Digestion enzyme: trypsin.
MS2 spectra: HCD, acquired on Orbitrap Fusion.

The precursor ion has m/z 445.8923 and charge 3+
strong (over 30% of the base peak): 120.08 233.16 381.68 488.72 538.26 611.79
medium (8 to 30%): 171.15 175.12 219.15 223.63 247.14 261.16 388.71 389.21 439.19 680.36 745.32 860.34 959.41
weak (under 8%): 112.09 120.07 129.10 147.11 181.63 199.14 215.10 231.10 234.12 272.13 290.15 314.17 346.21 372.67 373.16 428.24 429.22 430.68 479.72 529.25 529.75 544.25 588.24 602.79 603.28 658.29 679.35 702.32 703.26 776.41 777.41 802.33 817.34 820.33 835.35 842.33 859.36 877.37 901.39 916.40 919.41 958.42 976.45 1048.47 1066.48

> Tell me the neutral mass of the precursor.
Result 1334.655 Da; calc: (m/z − 1.00728) × 3.

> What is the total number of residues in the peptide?
11 residues long.

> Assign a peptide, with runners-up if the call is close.
1) IFVVDSNDRDR | 99%

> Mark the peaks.
y9^2: 538.26
y6^2: 381.68
y10^2: 611.79
Imm-F: 120.08
a2: 233.16
y8^2: 488.72
y1: 175.12
y7-17: 860.34
internal-FV-28: 219.15
internal-VV-28: 171.15
b2: 261.16
y7^2: 439.19
y3^2: 223.63
y8-17: 959.41
y6-17: 745.32
internal-FV: 247.14
internal-VV: 199.14
y9-17^2: 529.75
y2: 290.15
y7: 877.37
y3-18: 428.24
y6-18^2: 372.67
Imm-R-17: 112.09
y7-17^2: 430.68
y2-18: 272.13
y4-17: 544.25
y9-18^2: 529.25
y8: 976.45
y5-17: 658.29
y10-17^2: 603.28
y10-18^2: 602.79
y7-18: 859.36
y3-17: 429.22
y8-18^2: 479.72
internal-VVD: 314.17
internal-VD: 215.10
y6-17^2: 373.16

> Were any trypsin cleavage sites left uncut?
Number missed: 1, directly after R9.